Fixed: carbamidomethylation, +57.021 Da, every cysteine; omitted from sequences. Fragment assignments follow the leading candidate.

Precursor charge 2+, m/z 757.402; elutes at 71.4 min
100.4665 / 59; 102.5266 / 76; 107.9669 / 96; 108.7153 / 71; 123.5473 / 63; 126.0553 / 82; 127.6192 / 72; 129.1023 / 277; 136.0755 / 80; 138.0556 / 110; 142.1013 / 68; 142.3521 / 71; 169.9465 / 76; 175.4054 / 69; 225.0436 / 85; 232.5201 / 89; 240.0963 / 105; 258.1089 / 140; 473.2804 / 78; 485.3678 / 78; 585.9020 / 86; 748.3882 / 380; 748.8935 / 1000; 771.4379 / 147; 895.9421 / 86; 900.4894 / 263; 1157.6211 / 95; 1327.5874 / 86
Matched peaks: 473.2804 = y4 | 771.4379 = y7 +LNA | 900.4894 = y8 +E | 1157.6211 = y10 +EK | 258.1089 = b2 +QE | 240.0963 = b2-H2O | 748.3882 = prec-H2O^2 | 748.8935 = prec-NH3^2
Top candidate: QEVEKELNALQGR
Confidence: high, 90%
PTMs: none
Elemental formula: C63H108N20O23
Matched intensity: 55%
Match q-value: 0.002

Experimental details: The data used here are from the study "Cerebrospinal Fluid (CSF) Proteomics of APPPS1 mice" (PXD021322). The sample material stems from Mus musculus. The sample: material: cerebrospinal fluid; time: adult. The protease used was trypsin. MS/MS on Q Exactive, fragmentation by HCD.